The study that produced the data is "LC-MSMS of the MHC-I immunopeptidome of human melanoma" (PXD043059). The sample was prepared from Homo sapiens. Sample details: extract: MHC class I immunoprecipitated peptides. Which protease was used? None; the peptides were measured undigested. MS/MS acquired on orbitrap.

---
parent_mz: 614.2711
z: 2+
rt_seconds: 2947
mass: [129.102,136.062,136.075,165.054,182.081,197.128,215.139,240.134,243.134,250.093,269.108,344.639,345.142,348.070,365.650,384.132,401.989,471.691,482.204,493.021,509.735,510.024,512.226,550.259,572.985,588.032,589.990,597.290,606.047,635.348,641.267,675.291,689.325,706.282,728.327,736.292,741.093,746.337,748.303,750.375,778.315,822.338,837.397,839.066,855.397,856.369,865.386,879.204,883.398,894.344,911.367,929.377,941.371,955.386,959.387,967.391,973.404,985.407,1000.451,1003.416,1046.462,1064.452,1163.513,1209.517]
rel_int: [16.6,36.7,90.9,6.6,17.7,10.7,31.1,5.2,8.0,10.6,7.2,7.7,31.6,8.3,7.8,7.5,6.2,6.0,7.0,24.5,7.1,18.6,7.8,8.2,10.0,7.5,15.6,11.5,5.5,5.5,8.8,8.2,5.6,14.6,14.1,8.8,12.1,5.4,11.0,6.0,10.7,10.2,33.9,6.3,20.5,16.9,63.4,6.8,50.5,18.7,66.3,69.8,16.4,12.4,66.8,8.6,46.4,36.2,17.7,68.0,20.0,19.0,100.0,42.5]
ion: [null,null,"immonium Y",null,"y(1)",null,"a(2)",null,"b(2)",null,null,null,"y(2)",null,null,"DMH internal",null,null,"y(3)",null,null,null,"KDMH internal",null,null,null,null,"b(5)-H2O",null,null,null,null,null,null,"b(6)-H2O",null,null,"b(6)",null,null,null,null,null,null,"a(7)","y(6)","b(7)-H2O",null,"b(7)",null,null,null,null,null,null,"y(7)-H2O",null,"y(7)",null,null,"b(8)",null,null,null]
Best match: ELEKDMHYY
Chance of being right: 0.99
Not ruled out: nothing close
Chemical formula: C55H78N12O18S
Monoisotopic mass: 1226.5278 Da
Error: -0.1 ppm
Cleavages seen: 5 of 8
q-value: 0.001